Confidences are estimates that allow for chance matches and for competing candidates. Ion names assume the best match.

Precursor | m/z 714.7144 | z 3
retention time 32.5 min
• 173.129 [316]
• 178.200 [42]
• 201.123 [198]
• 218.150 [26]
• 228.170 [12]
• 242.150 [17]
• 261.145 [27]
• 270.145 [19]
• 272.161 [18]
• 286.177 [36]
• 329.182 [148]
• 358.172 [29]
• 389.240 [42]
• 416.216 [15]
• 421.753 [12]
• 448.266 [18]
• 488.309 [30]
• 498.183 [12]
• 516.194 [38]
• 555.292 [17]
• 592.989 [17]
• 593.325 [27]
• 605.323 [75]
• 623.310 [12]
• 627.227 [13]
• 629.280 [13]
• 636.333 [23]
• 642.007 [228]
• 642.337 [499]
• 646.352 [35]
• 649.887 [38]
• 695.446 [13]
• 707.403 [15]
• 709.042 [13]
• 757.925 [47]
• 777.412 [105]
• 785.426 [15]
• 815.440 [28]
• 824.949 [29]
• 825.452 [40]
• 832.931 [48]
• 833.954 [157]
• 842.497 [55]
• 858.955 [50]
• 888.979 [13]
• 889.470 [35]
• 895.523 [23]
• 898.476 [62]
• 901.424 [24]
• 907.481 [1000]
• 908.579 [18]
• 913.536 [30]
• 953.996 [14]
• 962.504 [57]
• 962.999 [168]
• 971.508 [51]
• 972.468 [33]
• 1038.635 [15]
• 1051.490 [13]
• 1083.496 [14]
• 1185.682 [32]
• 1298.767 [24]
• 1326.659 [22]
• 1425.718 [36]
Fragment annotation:
m/z 173.129: a2
m/z 201.123: b2
m/z 228.170: VK internal
m/z 242.150: IQ internal
m/z 261.145: y2
m/z 329.182: b3
m/z 389.240: y3
m/z 421.753: y7^2
m/z 448.266: y8-H2O^2
m/z 488.309: y4
m/z 516.194: PSDTD internal
m/z 605.323: y17^3
m/z 629.280: PSDTDL internal
m/z 649.887: y12^2
m/z 695.446: PKEVKI internal
m/z 707.403: y13^2
m/z 709.042: precursor-NH3^3
m/z 757.925: y14^2
m/z 815.440: y15^2
m/z 842.497: y7
m/z 858.955: y16^2
m/z 895.523: y8-H2O
m/z 898.476: y17-H2O^2
m/z 907.481: y17^2
m/z 913.536: y8
m/z 962.504: y18-H2O^2
m/z 962.999: y18-NH3^2
m/z 971.508: y18^2
m/z 1083.496: b11-H2O
m/z 1185.682: y11
m/z 1298.767: y12
Proposed peptide: SIQPSDTDLGSKAPKEVKIE
Match confidence: 99%
Mods: none; Formula: C92H156N24O34; Theoretical neutral mass: 2141.1216 Da; Precursor mass error: -0.1 ppm; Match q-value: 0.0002; Measured neutral mass: 2141.121 Da

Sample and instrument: This sample is of Physcomitrium patens origin. Sample conditions: material: gametophore; extract: endogenous peptides. Enzyme field: none; sample not digested. MS/MS on Q Exactive HF, fragmentation by HCD.